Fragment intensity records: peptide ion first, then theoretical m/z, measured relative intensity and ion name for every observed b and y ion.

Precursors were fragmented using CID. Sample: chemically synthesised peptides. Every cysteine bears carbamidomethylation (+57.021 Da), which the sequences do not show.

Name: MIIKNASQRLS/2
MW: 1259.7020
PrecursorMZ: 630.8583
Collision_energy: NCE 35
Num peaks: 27
219.134 2 y2
245.132 18 b2
331.185 1 y6^2
336.199 1 b6^2
358.216 9 b3
375.235 6 y3
388.206 1 y7^2
443.744 7 b8^2
452.254 19 y8^2
486.311 5 b4
503.294 10 y4
508.796 34 y9^2
521.795 23 b9^2
565.338 10 y10^2
578.337 100 b10^2
590.326 22 y5
600.354 16 b5
661.363 25 y6
671.391 6 b6
758.423 5 b7
775.406 79 y7
886.482 5 b8
903.501 27 y8
1016.585 16 y9
1042.583 2 b9
1129.669 1 y10
1155.667 1 b10

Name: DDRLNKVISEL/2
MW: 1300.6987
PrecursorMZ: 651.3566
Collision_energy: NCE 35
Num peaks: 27
231.061 1 b2
261.145 3 y2
307.648 1 b5^2
348.177 12 y3
371.696 2 b6^2
387.162 5 b3
421.230 7 b7^2
458.279 1 y8^2
461.261 9 y4
477.772 16 b8^2
500.246 6 b4
521.288 5 b9^2
536.330 36 y9^2
560.329 4 y5
585.809 22 b10^2
593.843 100 y10^2
614.289 22 b5
688.424 4 y6
742.384 27 b6
802.467 2 y7
841.453 36 b7
915.551 2 y8
954.537 69 b8
1041.569 5 b9
1071.652 1 y9
1170.611 1 b10
1186.679 1 y10

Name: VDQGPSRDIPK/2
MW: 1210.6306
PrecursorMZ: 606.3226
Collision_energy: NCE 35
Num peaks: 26
215.103 1 b2
244.166 31 y2
343.161 1 b3
357.250 15 y3
358.208 2 y6^2
400.183 1 b4
406.735 1 y7^2
428.201 1 b8^2
435.246 3 y8^2
472.277 1 y4
484.743 1 b9^2
497.235 1 b5
499.275 100 y9^2
533.270 2 b10^2
556.788 7 y10^2
584.267 5 b6
628.378 1 y5
715.410 1 y6
740.369 2 b7
812.462 5 y7
855.396 34 b8
869.484 9 y8
968.480 77 b9
997.543 1 y9
1065.532 1 b10
1112.569 1 y10

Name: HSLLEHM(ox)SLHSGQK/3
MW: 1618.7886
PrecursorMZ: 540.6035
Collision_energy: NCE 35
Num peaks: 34
210.116 1 y4^2
225.098 18 b2
226.137 5 b4^2
275.171 2 y2
278.646 2 y5^2
290.658 3 b5^2
332.193 6 y3
338.182 4 b3
359.188 38 b6^2
419.225 18 y4
432.705 52 b7^2
451.266 7 b4
452.221 46 y8^2
476.221 23 b8^2
520.751 57 y9^2
556.284 25 y5
580.309 24 b5
585.272 7 y10^2
601.293 12 b10^2
641.814 15 y11^2
644.809 1 b11^2
669.368 13 y6
698.356 32 y12^2
717.368 14 b6
737.349 52 b13^2
741.872 100 y13^2
756.400 35 y7
864.403 3 b7
903.435 14 y8
951.435 2 b8
1040.494 1 y9
1064.519 6 b9
1169.537 1 y10
1345.632 1 b12

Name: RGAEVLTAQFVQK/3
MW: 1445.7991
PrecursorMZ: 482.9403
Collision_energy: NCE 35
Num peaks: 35
147.113 12 y1
187.624 1 y3^2
214.130 1 b2
257.143 6 b5^2
261.158 2 y4^2
275.171 15 y2
285.167 1 b3
313.685 31 b6^2
325.187 5 y5^2
360.706 13 y6^2
364.208 59 b7^2
374.240 18 y3
399.727 17 b8^2
411.229 81 y7^2
414.210 11 b4
463.756 14 b9^2
467.771 9 y8^2
513.278 64 b5
521.308 34 y4
537.291 51 b10^2
581.827 6 y10^2
586.825 88 b11^2
617.346 3 y11^2
626.362 56 b6
645.856 16 y12^2
649.367 59 y5
650.854 100 b12^2
720.404 35 y6
727.410 17 b7
798.447 5 b8
821.452 43 y7
926.505 4 b9
934.536 1 y8
1073.574 3 b10
1172.642 1 b11

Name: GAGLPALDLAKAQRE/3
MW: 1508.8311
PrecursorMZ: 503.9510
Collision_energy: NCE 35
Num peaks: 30
148.060 1 y1
186.087 2 b3
252.132 1 y4^2
299.171 16 b4
304.162 1 y2
316.180 1 y5^2
351.698 1 y6^2
396.224 1 b5
408.240 1 y7^2
432.220 1 y3
465.754 1 y8^2
467.261 1 b6
503.257 1 y4
504.298 1 b11^2
522.296 1 y9^2
557.814 1 y10^2
580.345 1 b7
606.341 100 y11^2
631.352 1 y5
662.883 1 y12^2
681.896 1 b14^2
691.394 29 y13^2
695.372 1 b8
702.389 1 y6
808.456 1 b9
815.473 1 y7
879.493 1 b10
1007.588 1 b11
1043.584 1 y9
1114.621 1 y10

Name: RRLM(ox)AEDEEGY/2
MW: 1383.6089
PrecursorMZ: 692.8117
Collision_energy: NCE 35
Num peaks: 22
239.103 3 y2
313.210 2 b2
322.687 1 b5^2
368.145 1 y3
387.208 6 b6^2
426.294 1 b3
444.721 100 b7^2
497.188 5 y4
509.243 20 b8^2
573.764 32 b9^2
602.275 8 b10^2
614.761 1 y10^2
644.366 1 b5
741.257 1 y6
773.409 2 b6
812.294 1 y7
888.436 8 b7
959.330 1 y8
1017.478 1 b8
1072.414 1 y9
1146.521 1 b9
1228.515 1 y10

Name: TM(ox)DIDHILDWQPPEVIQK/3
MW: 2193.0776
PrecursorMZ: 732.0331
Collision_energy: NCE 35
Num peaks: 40
244.166 1 y4^2
249.090 1 b2
275.171 1 y2
357.213 3 y6^2
364.117 1 b3
365.147 1 b6^2
388.255 1 y3
405.740 36 y7^2
421.689 1 b7^2
469.769 2 y8^2
477.201 1 b4
478.231 2 b8^2
487.324 3 y4
535.745 3 b9^2
562.809 2 y9^2
616.366 3 y5
620.322 4 y10^2
628.784 13 b10^2
692.814 96 b11^2
713.419 29 y6
741.340 2 b12^2
789.867 2 b13^2
801.936 1 y13^2
810.472 100 y7
842.371 3 b7
854.388 3 b14^2
859.449 2 y14^2
903.922 3 b15^2
915.991 2 y15^2
938.531 5 y8
955.455 7 b8
960.464 4 b16^2
973.505 9 y16^2
1047.022 1 y17^2
1070.482 9 b9
1124.610 1 y9
1239.637 1 y10
1256.562 5 b10
1352.721 1 y11
1384.620 14 b11

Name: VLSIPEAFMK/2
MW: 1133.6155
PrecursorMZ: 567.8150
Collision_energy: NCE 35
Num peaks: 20
213.160 22 b2
278.153 2 y2
300.192 8 b3
313.154 1 y5^2
361.681 3 y6^2
413.276 15 b4
418.223 1 y7^2
425.222 2 y3
461.739 1 y8^2
496.259 2 y4
510.329 5 b5
518.281 6 y9^2
625.301 1 y5
639.371 1 b6
710.408 2 b7
722.354 100 y6
835.438 8 y7
922.470 89 y8
988.517 5 b9
1035.554 1 y9

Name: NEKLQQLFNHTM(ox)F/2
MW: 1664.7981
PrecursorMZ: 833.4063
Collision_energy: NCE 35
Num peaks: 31
244.093 1 b2
313.122 8 y2
371.198 5 b6^2
372.188 9 b3
414.169 14 y3
463.215 3 y7^2
485.272 25 b4
501.274 2 b8^2
527.245 2 y8^2
551.228 18 y4
558.296 1 b9^2
591.274 5 y9^2
613.330 30 b5
626.825 13 b10^2
665.271 49 y5
677.349 34 b11^2
711.864 47 y11^2
741.389 47 b6
750.867 100 b12^2
776.385 19 y12^2
812.340 59 y6
854.473 30 b7
925.424 36 y7
1001.541 38 b8
1053.482 17 y8
1115.584 14 b9
1181.541 29 y9
1252.643 19 b10
1294.625 26 y10
1353.691 11 b11
1422.720 1 y11